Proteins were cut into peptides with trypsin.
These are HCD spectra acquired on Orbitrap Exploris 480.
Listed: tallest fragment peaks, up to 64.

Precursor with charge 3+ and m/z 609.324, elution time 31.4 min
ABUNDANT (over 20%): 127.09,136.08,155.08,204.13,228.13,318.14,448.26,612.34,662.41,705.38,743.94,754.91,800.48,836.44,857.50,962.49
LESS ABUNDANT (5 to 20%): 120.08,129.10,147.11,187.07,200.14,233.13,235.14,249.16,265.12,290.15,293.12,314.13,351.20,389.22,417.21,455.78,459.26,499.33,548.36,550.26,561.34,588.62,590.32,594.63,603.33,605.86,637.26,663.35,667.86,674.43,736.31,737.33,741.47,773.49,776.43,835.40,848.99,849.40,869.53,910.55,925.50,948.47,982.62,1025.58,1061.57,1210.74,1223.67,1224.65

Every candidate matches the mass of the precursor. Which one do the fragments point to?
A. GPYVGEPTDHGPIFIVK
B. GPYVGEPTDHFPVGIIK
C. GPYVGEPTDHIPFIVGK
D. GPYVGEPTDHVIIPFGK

It is D, GPYVGEPTDHVIIPFGK.

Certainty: confident
Explained peaks:
ion	m/z
y1	147.11
y2	204.13
y3	351.20
y4	448.26
y5	561.34
y6	674.43
y7	773.49
y8	910.55
y8^2	455.78
y9	1025.58
y11	1223.67
y11^2	612.34
y13^2	705.38
y14^2	754.91
y15^2	836.44
y16^3	590.32
b2	155.08
b3	318.14
b4	417.21
y1-H2O	129.10
y11-H2O^2	603.33
y12-H2O^2	667.86
a2	127.09
a3	290.15
a4	389.22
GE internal	187.07
PTD internal	314.13
PTDHV internal	550.26
imm(F)	120.08
imm(Y)	136.08